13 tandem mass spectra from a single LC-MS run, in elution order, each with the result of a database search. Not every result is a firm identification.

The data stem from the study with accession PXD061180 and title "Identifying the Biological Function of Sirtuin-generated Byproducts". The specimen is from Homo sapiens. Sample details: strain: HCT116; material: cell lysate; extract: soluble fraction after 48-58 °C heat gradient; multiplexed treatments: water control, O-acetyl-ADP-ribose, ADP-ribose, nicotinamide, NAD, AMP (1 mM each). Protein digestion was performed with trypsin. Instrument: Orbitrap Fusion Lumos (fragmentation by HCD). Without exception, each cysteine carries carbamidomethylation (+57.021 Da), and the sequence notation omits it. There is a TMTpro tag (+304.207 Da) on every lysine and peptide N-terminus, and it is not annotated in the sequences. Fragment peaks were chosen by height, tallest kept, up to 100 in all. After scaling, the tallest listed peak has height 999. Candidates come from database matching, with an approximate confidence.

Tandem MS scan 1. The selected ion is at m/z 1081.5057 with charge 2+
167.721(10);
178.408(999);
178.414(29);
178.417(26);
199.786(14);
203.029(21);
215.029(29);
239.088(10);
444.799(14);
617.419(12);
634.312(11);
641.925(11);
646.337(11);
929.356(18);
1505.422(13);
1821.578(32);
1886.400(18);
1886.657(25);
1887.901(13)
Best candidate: no confident match

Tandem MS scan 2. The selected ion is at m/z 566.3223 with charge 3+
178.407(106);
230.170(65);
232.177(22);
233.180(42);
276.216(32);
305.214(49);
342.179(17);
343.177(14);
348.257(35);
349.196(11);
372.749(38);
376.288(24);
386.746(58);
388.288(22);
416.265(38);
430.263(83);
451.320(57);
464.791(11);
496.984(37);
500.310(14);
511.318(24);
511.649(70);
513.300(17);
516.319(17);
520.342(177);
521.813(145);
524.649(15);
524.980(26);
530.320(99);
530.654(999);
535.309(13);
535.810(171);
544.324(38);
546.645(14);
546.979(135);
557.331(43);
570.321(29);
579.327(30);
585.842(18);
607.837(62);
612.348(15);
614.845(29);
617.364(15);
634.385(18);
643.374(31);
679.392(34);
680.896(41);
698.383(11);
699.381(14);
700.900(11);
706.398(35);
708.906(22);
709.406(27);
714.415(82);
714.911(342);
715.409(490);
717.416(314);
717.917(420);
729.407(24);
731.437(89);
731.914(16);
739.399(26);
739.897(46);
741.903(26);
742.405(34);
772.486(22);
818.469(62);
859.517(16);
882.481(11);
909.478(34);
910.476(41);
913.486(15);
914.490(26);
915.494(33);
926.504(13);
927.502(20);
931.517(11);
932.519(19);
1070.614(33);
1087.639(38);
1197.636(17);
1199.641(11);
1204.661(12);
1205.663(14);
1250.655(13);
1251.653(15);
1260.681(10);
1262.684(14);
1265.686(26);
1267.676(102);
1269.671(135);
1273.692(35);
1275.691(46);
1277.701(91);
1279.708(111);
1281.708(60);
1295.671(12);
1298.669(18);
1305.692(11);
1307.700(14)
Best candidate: unknown

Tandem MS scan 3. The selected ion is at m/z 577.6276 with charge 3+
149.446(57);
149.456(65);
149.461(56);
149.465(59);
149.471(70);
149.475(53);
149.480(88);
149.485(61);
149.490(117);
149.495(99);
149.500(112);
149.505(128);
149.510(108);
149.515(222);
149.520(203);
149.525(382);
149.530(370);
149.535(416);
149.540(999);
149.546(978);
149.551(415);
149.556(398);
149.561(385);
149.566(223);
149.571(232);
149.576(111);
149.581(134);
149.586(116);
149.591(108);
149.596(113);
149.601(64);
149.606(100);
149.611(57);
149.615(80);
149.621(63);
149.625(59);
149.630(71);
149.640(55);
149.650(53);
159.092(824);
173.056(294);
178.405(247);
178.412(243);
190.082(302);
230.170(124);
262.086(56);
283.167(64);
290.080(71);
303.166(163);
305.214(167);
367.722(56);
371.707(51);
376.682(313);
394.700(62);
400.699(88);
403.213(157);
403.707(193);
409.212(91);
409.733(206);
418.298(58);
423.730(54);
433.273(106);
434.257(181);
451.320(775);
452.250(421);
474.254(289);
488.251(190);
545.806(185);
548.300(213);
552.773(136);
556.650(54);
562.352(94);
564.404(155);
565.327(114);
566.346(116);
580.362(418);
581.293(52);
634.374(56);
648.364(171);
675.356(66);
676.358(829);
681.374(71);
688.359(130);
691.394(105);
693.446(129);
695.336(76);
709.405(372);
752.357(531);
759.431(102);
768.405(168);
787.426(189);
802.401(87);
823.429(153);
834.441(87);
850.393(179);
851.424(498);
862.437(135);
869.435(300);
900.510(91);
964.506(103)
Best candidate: ENQWCEEK
ID confidence: near certain
Modified residues: only the fixed ones; Mass error: +1.1 ppm; Share of listed intensity explained: 27%; Bond coverage: 7 of 7
Assignments: 159.092 immonium W; 305.214 whole tag; 434.257 b1; 451.320 y1; 548.300 b2; 562.352 y2-18; 580.362 y2; 648.364 a3; 676.358 b3; 691.394 y3-18; 709.405 y3; 834.441 a4; 851.424 y4-18; 862.437 b4; 869.435 y4

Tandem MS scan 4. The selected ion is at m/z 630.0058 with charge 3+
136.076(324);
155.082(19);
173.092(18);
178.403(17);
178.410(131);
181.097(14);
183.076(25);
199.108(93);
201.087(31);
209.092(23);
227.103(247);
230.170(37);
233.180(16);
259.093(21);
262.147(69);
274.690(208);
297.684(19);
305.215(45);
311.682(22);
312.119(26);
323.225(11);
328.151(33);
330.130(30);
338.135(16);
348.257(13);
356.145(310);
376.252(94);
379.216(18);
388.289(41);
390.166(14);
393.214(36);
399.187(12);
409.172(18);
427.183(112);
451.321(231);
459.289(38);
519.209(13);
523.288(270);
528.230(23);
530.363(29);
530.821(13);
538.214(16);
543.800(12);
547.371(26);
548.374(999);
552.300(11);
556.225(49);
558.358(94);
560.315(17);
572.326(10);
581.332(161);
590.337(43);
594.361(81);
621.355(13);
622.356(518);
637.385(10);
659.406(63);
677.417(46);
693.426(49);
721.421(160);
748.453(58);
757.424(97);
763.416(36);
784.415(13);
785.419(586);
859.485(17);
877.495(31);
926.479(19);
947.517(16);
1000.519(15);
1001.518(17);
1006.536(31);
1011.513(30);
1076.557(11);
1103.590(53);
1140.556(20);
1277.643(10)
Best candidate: unidentified

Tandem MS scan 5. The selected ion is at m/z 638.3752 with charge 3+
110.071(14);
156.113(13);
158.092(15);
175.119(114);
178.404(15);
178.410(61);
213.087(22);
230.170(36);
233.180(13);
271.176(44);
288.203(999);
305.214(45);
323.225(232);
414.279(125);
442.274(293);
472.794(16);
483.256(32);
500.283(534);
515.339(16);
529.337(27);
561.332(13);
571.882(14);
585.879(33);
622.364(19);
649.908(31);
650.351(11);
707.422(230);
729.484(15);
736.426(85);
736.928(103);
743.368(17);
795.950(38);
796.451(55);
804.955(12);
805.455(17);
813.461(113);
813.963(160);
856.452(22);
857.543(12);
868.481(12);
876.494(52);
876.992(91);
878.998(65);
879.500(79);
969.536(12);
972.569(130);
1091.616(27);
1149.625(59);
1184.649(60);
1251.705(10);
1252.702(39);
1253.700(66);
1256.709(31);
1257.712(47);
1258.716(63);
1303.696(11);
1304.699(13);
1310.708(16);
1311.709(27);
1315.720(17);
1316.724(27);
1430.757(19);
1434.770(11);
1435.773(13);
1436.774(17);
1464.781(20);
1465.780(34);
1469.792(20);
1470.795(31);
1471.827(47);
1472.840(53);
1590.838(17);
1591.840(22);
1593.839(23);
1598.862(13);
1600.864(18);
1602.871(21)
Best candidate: no confident match

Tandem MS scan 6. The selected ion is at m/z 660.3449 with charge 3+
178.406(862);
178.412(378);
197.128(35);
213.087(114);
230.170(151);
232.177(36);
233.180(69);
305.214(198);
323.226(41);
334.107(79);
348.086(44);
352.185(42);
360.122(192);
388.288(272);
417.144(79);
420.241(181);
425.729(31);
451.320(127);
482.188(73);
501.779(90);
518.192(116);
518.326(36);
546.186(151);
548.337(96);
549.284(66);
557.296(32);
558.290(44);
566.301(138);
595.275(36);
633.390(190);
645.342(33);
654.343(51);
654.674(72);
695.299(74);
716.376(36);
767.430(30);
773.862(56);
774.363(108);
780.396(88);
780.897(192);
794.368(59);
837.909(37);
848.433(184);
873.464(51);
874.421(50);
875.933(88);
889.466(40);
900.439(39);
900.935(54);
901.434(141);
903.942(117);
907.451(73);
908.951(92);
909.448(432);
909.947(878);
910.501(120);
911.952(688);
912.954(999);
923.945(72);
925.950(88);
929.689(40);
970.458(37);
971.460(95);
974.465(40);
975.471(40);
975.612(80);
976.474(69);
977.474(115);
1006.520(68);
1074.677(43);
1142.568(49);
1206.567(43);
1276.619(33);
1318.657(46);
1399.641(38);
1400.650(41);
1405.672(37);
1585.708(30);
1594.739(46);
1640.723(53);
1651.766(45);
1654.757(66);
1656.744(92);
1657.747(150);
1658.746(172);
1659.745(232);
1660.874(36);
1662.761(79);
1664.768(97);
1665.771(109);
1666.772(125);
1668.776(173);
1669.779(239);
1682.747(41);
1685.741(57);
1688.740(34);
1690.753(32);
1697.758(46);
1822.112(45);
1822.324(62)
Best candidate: unidentified

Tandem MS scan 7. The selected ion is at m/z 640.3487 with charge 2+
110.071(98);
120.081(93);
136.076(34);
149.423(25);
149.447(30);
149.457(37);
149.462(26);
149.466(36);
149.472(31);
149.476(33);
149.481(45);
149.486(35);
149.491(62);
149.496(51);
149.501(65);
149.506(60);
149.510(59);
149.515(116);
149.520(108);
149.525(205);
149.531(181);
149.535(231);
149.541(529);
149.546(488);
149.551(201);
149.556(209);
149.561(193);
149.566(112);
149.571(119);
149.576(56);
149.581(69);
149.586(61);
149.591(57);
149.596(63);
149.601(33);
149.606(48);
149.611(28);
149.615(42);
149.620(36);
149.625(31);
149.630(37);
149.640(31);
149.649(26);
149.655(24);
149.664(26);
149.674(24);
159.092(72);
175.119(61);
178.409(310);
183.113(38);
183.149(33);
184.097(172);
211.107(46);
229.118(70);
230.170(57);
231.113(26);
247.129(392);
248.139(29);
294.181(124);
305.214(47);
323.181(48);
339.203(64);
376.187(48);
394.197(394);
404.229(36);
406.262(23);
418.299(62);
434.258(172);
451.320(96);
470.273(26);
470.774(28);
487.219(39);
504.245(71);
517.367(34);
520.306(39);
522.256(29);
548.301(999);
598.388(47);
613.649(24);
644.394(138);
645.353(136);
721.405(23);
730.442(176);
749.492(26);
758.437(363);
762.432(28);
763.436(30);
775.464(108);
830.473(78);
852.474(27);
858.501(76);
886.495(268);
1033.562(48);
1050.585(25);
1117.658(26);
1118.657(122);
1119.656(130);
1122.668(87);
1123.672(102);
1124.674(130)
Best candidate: unassigned

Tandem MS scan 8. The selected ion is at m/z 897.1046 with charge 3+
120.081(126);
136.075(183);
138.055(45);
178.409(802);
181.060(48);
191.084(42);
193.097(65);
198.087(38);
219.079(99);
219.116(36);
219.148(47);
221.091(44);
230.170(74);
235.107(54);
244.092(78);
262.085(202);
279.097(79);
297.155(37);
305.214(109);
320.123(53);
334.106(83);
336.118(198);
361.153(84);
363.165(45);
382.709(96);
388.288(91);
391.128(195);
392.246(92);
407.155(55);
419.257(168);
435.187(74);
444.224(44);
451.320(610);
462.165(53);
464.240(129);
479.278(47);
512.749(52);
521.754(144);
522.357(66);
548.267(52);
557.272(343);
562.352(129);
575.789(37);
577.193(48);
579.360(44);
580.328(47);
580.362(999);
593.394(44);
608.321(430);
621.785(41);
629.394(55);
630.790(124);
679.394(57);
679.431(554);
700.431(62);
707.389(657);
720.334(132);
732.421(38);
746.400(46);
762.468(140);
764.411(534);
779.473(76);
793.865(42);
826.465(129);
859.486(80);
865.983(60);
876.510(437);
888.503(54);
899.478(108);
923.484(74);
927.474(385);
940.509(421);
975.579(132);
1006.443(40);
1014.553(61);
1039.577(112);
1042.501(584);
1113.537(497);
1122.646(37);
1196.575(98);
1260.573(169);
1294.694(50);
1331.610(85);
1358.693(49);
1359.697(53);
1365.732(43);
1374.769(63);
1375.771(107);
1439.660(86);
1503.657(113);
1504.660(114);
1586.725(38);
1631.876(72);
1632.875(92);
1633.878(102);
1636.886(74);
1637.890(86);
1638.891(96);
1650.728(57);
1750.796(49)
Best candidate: none found

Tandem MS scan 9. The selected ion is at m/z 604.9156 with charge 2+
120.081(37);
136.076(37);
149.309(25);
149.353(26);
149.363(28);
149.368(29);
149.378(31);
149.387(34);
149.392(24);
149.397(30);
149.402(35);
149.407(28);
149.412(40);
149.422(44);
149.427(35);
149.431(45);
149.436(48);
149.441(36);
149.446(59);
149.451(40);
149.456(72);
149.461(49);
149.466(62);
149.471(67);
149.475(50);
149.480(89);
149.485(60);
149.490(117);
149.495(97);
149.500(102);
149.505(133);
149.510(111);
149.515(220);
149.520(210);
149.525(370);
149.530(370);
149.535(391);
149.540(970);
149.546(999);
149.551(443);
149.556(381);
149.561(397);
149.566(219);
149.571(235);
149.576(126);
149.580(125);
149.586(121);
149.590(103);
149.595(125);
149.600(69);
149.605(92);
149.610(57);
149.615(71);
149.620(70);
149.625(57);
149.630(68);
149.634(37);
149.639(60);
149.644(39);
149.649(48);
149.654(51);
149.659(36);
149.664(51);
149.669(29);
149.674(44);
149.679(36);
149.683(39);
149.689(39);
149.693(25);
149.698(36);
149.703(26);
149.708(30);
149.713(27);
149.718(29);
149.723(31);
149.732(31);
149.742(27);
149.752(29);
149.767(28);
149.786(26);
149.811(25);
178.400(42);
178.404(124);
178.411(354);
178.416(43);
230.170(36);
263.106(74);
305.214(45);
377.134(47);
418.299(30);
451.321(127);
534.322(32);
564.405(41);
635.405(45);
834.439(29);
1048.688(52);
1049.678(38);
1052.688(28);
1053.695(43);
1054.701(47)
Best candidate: unassigned

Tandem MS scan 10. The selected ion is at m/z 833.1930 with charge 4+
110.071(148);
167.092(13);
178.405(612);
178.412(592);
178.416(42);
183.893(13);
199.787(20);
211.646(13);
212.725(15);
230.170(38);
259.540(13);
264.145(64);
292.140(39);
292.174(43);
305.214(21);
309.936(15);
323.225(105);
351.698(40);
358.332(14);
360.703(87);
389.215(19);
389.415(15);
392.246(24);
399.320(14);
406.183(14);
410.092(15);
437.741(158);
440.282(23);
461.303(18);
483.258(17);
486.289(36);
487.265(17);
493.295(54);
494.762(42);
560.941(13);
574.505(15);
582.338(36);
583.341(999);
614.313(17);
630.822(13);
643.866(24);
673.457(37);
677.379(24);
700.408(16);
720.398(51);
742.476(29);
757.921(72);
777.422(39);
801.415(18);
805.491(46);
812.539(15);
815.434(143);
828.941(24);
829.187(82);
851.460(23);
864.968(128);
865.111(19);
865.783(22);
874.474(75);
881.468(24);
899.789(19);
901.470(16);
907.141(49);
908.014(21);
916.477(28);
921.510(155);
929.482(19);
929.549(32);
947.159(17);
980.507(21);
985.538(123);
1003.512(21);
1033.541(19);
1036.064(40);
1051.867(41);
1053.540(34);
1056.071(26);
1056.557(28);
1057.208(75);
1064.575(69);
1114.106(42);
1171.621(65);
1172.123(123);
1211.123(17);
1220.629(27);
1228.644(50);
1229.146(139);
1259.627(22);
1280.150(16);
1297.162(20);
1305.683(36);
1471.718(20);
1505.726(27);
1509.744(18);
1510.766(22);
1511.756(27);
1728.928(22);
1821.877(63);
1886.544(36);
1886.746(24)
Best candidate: no reliable match

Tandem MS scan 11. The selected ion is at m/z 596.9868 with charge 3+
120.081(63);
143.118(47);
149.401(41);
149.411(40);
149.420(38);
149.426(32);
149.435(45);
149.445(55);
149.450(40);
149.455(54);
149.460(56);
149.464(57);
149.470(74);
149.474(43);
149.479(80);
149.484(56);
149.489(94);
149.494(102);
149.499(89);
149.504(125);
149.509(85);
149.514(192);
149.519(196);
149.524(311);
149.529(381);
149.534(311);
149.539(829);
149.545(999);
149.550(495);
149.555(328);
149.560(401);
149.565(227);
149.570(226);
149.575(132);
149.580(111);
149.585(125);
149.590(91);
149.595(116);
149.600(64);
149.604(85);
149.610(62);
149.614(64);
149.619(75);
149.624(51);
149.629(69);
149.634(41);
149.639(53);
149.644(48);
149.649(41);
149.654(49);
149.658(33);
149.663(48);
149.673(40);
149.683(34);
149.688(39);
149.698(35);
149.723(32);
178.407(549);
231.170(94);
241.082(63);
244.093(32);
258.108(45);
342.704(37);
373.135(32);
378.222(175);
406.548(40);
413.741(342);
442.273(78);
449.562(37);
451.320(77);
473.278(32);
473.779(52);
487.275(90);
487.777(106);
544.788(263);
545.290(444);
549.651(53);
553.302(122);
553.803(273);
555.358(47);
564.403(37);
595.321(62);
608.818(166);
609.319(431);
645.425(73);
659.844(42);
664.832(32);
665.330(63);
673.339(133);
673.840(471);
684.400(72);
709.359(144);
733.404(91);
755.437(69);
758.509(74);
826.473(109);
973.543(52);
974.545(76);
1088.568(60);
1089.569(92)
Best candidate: no reliable match

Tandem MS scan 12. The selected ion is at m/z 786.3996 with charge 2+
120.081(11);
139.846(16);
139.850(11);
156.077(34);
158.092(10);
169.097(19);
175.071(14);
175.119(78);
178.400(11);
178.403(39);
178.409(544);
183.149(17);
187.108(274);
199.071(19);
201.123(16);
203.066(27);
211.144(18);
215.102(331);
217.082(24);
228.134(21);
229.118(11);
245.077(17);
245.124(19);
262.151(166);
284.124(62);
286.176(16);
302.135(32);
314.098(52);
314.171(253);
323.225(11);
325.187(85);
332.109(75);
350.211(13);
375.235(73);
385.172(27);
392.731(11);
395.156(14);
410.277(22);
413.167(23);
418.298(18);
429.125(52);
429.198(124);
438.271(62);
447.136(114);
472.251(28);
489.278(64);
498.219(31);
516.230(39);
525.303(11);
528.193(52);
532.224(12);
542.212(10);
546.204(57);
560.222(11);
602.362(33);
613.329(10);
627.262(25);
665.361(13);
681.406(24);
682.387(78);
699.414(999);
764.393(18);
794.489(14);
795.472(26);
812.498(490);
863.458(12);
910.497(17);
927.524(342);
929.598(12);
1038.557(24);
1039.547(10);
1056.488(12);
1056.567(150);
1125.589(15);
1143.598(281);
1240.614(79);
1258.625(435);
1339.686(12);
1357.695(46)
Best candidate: no peptide assigned

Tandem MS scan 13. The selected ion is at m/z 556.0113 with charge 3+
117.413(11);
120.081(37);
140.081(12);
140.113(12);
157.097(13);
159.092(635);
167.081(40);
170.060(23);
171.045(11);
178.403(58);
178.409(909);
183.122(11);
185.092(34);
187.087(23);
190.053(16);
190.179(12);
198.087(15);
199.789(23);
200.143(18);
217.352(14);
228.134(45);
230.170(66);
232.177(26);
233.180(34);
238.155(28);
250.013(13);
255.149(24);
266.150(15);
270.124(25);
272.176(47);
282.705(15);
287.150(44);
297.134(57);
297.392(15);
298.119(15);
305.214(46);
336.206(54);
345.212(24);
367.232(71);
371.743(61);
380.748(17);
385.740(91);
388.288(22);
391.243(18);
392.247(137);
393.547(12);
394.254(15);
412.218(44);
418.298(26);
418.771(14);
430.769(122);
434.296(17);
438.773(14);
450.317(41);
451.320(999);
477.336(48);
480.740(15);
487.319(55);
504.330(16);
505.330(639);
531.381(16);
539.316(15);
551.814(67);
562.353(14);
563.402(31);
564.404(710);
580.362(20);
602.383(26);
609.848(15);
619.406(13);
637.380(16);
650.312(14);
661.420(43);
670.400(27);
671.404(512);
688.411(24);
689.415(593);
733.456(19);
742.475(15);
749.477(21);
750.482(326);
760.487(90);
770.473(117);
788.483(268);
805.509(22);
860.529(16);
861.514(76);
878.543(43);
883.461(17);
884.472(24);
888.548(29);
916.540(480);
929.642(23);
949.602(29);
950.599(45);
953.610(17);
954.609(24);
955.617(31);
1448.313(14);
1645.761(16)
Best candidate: no peptide assigned